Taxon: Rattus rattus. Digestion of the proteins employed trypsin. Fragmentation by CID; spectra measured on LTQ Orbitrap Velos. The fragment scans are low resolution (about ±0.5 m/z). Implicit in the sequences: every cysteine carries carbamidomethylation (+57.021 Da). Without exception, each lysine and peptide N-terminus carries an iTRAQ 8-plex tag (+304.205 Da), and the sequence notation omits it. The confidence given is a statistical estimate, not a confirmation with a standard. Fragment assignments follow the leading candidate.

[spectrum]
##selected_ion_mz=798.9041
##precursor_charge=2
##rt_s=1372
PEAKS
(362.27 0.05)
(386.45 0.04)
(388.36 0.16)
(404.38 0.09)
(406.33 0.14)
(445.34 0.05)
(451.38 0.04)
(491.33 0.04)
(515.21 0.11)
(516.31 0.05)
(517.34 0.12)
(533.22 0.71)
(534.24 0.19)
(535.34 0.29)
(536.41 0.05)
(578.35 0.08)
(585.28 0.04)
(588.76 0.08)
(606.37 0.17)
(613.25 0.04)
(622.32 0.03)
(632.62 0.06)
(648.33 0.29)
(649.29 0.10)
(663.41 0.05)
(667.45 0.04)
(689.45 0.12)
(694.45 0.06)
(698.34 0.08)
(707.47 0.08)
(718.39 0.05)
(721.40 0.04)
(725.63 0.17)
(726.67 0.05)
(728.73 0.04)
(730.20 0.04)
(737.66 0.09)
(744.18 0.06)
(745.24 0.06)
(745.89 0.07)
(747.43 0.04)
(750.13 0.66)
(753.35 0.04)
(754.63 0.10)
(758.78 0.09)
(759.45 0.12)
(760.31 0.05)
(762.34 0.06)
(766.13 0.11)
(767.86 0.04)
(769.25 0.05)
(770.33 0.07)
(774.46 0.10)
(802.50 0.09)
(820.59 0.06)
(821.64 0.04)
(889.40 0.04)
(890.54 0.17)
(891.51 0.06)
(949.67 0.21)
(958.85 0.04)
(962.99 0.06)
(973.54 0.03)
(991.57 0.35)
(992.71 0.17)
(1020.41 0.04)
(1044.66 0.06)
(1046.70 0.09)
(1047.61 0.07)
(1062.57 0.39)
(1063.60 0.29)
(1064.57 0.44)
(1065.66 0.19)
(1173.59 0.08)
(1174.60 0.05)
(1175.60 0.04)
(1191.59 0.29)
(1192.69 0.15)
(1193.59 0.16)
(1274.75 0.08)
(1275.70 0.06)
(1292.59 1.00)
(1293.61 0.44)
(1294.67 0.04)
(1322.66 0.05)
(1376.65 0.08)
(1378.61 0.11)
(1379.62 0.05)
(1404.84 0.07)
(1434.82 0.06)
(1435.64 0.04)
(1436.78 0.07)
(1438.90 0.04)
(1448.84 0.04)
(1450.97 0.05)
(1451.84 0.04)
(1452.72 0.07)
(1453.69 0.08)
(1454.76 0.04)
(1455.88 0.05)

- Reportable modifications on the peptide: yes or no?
  None to report.

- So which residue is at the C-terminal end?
  It is arginine (R).

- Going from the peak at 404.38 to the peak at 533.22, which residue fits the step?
  The gap equals 128.84 and corresponds to glutamate (E), which has a residue mass of 129.04.

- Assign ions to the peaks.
  404.38 (y(3) +QTR), 533.22 (y(4) +E), 648.33 (y(5) +D), 890.54 (y(7) +LE), 991.57 (y(8) +T), 1062.57 (y(9) +A), 1191.59 (y(10) +E), 406.33 (b(1) +T), 535.34 (b(2) +E), 606.37 (b(3) +A), 707.47 (b(4) +T), 820.59 (b(5) +L), 949.67 (b(6) +E), 1064.57 (b(7) +D), 1193.59 (b(8) +E), 515.21 (y(4)-H2O), 759.45 (y(6)-H2O), 973.54 (y(8)-H2O), 1173.59 (y(10)-H2O), 517.34 (b(2)-H2O), 689.45 (b(4)-H2O), 802.50 (b(5)-H2O), 578.35 (a(3)), 534.24 (y(4) M+1), 536.41 (b(2) M+1), 649.29 (y(5) M+1), 821.64 (b(5) M+1), 891.51 (y(7) M+1), 992.71 (y(8) M+1), 1063.60 (y(9) M+1), 1065.66 (b(7) M+1), 1192.69 (y(10) M+1)

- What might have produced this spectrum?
  TEATLEDEQTR - 0.99

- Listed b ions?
  b1, b2, b3, b4, b5, b6, b7 and b8.

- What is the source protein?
  Ribosome-binding protein 1 (Rrbp1, F1M853, Rattus norvegicus), residues 1340 to 1350.

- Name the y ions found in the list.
  y3, y4, y5, y7, y8, y9 and y10.

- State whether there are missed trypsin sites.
  No missed sites.